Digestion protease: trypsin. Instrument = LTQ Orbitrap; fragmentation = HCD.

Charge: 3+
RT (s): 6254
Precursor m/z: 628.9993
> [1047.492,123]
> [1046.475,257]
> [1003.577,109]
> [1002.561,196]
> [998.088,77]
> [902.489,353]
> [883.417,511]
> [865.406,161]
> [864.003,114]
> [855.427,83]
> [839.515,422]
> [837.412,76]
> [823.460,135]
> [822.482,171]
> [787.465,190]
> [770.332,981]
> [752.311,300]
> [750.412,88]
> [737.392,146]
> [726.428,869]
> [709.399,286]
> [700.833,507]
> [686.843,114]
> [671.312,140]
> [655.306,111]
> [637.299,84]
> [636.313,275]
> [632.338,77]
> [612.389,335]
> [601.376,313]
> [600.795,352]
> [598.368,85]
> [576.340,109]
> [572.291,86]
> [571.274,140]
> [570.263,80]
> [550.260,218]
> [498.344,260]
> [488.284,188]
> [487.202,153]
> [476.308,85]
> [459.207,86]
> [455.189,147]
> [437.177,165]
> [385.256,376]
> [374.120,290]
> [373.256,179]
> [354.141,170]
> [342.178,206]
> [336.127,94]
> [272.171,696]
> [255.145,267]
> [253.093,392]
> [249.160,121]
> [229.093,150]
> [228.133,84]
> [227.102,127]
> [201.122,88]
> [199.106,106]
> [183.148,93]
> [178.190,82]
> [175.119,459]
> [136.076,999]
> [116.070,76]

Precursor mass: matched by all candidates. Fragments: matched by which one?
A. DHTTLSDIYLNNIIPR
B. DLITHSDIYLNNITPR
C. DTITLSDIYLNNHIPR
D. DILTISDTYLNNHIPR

The answer is DHTTLSDIYLNNIIPR, option A.

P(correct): 99%
Interpreted peaks:
136.076	imm Y
175.119	y1+
201.122	int. LS
228.133	int. LN
229.093	int. NN
253.093	b2+
255.145	y2-NH3+
272.171	y2+
336.127	b3-H2O+
342.178	int. LNN
354.141	b3+
385.256	y3+
437.177	b4-H2O+
455.189	b4+
498.344	y4+
550.260	b5-H2O+
571.274	b10-H2O++
612.389	y5+
655.306	b6+
709.399	y6-NH3+
726.428	y6+
770.332	b7+
822.482	y7-NH3+
839.515	y7+
855.427	a8+
865.406	b8-H2O+
883.417	b8+
1046.475	b9+